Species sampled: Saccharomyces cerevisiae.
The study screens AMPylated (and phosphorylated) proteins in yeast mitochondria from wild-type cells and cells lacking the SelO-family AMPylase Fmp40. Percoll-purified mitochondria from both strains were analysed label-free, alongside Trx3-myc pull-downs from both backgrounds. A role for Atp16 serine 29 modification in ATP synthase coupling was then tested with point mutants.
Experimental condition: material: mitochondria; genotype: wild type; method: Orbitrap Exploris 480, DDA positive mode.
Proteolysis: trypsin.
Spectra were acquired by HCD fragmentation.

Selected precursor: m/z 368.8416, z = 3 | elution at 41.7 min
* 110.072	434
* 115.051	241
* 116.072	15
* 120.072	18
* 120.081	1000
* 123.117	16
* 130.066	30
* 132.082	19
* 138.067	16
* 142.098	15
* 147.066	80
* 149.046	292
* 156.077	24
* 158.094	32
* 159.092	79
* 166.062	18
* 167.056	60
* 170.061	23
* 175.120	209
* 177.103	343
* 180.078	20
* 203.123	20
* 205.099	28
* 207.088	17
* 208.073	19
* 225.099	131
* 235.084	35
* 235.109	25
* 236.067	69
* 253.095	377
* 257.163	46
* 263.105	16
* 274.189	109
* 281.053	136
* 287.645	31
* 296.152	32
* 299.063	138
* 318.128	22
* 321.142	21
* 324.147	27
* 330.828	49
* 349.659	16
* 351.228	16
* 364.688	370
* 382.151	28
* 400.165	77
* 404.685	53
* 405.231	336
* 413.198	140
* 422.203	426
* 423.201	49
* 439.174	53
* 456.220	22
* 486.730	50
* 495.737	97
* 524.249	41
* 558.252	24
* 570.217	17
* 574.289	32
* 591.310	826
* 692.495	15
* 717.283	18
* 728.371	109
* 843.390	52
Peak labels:
  175.12 y1 +R
  274.19 y2 +V
  405.23 y3 +M
  591.31 y4 +W
  728.37 y5 +H
  364.69 y5²⁺
  843.39 y6 +D
  422.20 y6²⁺
  495.74 y7²⁺ +F
  330.83 y7³⁺
  524.25 y8²⁺ +G
  115.05 b2 +GG
  158.09 y1-NH3
  257.16 y2-NH3
  574.29 y4-NH3
  287.65 y4-NH3²⁺
  413.20 y6-H2O²⁺
  486.73 y7-H2O²⁺
  177.10 internal GF-CO
  205.10 internal GF
  225.10 internal DH-CO
  235.11 internal FD-CO
  253.10 internal DH
  263.11 internal FD
  296.15 internal HW-CO
  318.13 internal WM
  324.15 internal HW
  400.17 internal FDH
  439.17 internal DHW
  570.22 internal DHWM
  110.07 immonium H
  120.08 immonium F
  159.09 immonium W
Top candidate: GGFDHWMVR (confidence 0.99)
Theoretical neutral mass: 1103.4971 Da | Species: Saccharomyces cerevisiae | Measured neutral mass: 1103.503 Da